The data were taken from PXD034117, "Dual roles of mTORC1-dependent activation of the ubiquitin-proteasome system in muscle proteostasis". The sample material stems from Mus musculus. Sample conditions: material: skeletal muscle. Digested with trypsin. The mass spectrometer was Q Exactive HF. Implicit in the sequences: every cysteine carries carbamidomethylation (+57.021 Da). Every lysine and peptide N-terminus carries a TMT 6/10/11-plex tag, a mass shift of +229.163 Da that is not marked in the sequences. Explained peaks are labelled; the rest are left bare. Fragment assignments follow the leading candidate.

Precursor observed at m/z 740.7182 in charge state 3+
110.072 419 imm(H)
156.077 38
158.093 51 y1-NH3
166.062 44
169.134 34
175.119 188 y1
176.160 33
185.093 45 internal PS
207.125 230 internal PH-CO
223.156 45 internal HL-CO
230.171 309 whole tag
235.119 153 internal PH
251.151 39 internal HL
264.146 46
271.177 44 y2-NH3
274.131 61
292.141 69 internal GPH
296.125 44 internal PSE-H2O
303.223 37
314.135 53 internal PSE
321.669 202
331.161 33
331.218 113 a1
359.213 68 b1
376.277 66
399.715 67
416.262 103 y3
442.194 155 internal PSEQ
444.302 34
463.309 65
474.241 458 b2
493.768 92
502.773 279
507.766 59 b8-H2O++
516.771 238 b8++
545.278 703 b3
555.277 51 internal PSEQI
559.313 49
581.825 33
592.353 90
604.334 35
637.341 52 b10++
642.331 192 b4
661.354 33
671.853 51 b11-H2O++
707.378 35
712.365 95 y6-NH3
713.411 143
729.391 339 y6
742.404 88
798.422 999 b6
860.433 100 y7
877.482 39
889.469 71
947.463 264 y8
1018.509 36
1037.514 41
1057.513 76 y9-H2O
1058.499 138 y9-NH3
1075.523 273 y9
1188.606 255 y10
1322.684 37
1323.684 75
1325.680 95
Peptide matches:
1. EDAPVGPHLQSMPSEQIR (very high)
Modified residues: only the fixed ones
Elemental formula: C92[13C]4H155N26[15N]O31S
Precursor error: +5.4 ppm
Cleavages seen: 12 of 17
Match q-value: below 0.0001
Protein: Eukaryotic translation initiation factor 3 subunit A (Eif3a, P23116)
Protein's organism: Mus musculus
Stretches of unproven order: V5-G6, P7-H8, P13-E15, Q16-I17
Likely interfering peptide: TLCGLDESK (2+), giving y1 at 376.277, b2 at 444.302, y2 at 463.309, y3 at 592.353, b3 at 604.334, b4 at 661.354, y4 at 707.378, y6 at 877.482, b6 at 889.469, b7 at 1018.509, y7 at 1037.514